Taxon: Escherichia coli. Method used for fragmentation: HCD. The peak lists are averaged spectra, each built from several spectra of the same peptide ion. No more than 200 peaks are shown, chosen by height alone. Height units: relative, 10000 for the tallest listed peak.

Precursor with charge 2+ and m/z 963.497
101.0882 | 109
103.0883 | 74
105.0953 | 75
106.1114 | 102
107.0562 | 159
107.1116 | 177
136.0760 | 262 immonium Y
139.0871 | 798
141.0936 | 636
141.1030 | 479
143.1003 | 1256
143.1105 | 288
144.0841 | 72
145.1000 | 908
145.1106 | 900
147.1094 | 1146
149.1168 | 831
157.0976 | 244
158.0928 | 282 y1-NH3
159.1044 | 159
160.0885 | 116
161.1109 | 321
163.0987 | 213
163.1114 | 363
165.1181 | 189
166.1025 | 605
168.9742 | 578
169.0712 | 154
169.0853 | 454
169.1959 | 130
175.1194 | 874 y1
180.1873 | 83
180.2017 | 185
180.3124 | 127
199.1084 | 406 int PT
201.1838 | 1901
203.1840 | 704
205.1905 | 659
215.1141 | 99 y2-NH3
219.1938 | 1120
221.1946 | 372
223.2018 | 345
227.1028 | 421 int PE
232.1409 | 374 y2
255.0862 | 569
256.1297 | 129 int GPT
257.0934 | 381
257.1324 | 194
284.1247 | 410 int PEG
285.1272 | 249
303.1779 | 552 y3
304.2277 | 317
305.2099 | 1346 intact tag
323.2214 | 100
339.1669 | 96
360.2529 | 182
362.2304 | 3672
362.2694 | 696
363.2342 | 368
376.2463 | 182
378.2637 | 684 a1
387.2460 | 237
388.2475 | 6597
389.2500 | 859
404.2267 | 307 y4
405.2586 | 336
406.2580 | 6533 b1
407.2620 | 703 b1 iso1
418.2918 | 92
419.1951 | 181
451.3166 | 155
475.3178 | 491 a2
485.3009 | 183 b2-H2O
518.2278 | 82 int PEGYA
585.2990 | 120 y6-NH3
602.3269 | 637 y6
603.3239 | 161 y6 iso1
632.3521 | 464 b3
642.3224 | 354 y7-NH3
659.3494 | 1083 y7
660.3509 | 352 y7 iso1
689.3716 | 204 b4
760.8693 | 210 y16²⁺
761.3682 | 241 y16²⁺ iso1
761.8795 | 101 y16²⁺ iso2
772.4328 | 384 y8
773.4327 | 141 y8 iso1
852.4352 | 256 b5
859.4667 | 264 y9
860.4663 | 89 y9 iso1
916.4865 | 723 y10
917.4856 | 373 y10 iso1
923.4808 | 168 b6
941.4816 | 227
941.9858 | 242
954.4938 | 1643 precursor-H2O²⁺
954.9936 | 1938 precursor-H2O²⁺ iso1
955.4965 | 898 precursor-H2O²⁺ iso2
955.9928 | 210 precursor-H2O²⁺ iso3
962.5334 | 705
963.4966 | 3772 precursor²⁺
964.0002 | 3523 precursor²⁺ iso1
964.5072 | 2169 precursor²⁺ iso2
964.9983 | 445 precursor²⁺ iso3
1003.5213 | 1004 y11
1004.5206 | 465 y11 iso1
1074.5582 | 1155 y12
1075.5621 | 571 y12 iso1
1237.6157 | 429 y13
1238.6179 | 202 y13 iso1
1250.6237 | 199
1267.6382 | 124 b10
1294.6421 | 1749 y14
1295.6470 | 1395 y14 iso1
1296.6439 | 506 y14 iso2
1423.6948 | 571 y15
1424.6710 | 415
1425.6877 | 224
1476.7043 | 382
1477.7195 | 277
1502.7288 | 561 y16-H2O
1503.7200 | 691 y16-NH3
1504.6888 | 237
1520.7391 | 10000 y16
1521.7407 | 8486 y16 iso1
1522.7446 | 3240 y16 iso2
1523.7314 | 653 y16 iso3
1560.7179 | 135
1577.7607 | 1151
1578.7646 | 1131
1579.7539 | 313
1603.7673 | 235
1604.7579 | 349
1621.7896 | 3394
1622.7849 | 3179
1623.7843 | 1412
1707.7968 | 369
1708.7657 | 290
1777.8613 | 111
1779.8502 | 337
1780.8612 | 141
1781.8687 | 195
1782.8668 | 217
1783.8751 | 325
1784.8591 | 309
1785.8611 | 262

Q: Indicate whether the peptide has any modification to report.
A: Yes, record an iTRAQ 8-plex tag on the N-terminus.

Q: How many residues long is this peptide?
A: Its length is 17 residues.

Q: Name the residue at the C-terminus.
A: It is arginine (R).

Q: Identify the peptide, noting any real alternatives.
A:
1. [+304.2054]-TPEGYASGSLGPTTAGR: 0.99